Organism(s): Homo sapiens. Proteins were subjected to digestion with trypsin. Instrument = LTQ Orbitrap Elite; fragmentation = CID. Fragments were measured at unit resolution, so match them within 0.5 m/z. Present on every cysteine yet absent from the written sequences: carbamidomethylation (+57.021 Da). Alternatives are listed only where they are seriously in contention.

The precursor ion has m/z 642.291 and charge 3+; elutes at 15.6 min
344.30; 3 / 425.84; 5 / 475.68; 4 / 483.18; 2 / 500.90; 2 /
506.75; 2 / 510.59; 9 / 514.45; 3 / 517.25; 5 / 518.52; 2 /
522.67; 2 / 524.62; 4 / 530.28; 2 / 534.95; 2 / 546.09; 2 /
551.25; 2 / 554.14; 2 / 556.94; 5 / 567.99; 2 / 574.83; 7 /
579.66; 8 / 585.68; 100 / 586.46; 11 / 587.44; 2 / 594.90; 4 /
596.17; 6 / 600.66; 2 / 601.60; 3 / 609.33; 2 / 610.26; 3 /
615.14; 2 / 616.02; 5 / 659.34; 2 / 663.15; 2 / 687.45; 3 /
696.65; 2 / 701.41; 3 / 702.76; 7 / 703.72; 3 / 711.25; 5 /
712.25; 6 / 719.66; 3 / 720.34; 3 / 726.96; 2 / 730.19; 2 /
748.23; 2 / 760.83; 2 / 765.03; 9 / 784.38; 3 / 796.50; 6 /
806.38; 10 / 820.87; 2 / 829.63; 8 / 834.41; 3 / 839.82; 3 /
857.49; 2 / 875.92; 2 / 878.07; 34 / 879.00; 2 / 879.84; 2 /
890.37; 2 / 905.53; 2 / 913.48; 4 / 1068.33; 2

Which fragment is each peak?
510.59 → b9++ or y12+++
517.25 → y4
579.66 → y14-H2O+++
585.68 → y14+++
720.34 → b7
765.03 → y12++
806.38 → y6
857.49 → b8
878.07 → y14++
913.48 → y15++

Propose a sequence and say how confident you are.
VAPEHEGHYVCEVQDR
Probability correct: 0.99

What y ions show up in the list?
y4, y6, y12, y14 and y15.

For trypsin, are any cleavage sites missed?
Missed cleavages: none.

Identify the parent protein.
Vascular endothelial growth factor receptor 3 (FLT4, P35916), residues 643 to 658.

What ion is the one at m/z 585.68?
The peak at m/z 585.68 is the ion y14+++, which here means the last 14 residues (PEHEGHYVCEVQDR), charge 3+.